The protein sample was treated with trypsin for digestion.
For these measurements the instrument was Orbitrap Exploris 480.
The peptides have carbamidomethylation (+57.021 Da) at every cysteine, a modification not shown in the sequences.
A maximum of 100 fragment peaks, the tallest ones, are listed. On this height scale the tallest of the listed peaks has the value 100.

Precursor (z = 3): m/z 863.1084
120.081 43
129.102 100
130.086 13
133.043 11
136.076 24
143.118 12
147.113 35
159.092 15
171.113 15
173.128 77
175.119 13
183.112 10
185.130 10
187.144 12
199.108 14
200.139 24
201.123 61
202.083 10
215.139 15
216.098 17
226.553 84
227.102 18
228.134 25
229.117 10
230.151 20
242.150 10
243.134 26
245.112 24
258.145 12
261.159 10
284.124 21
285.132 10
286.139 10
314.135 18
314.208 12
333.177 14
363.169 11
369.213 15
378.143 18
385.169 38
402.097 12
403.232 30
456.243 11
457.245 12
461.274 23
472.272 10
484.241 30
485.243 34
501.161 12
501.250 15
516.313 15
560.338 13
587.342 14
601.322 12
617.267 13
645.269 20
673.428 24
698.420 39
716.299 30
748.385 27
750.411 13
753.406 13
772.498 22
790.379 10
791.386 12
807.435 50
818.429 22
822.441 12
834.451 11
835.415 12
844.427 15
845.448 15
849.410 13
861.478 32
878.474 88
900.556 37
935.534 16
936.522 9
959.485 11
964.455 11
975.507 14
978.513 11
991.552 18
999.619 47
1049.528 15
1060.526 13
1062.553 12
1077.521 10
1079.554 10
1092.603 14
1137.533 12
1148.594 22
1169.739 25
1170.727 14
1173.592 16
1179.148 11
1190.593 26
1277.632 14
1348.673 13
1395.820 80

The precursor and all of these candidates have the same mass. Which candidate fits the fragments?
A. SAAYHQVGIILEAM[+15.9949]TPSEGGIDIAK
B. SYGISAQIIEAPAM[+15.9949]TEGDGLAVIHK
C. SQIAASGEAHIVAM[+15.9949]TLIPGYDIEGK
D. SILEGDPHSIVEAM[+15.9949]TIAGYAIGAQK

SILEGDPHSIVEAM[+15.9949]TIAGYAIGAQK (D). How many b and y ions does each candidate match? 1 for A, 2 for B, 4 for C and 15 for D.

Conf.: 0.99
Interpreted peaks:
129.10	y1-H2O+
130.09	y1-NH3+
136.08	imm. Y
147.11	y1+
173.13	a2+
183.11	b2-H2O+
201.12	b2+
242.15	int IAG
258.15	y2-NH3+
314.21	b3+
363.17	int AGYA
403.23	y4+
516.31	y5+
750.41	y7+
807.44	y8+
849.41	b8+
878.47	y9+
991.55	y10+
1049.53	b10+
1092.60	y11+
1148.59	b11+
1277.63	b12+
1348.67	b13+
Looks chimeric with: TKLEEFINSQPEGIVQVLVKGEK/3 at m/z 862.48, with b2+ 230.15, y3+ 333.18, y4+ 461.27, y5+ 560.34, b5+ 601.32, y6+ 673.43, b6+ 748.39, y8+ 900.56, b8+ 975.51, y9+ 999.62, y13+ 1395.82